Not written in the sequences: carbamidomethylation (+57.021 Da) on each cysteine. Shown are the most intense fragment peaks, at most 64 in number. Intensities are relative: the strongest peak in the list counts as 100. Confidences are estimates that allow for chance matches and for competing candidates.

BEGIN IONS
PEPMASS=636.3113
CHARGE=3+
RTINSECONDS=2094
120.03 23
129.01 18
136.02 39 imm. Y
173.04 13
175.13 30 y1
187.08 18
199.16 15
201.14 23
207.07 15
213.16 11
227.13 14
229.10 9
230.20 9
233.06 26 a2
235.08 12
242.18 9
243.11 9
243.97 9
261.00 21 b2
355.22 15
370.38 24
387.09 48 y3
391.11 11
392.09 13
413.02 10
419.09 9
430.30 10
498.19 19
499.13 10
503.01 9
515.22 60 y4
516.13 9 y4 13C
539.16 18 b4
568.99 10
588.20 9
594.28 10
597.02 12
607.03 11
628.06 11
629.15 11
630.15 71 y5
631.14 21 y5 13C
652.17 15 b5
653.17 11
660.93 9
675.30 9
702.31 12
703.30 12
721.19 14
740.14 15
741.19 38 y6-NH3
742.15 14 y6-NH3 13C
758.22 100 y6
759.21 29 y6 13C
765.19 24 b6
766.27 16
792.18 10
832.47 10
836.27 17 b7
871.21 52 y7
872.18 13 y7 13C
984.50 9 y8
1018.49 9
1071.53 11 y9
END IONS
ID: MEYDLLASLIQDQPDR
Certainty: 99%
Formula: C82H131N21O29S
Explained intensity: 55%
Bond coverage: 12 of 15
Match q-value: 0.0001
From protein: THO complex protein 7 (thoc7, Q8IRJ8)
Location: 133-148
Organism: Drosophila melanogaster
Residues whose order the peaks leave open: M1-E2, Y3-D4, P14-D15

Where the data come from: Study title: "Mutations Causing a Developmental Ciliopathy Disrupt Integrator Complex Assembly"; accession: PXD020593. Organisms in this study: Drosophila melanogaster and Homo sapiens. Recorded for this sample: strain: S2. Cleaved with trypsin. The instrument in this experiment was Orbitrap Fusion. Fragment m/z values are accurate only to about 0.5.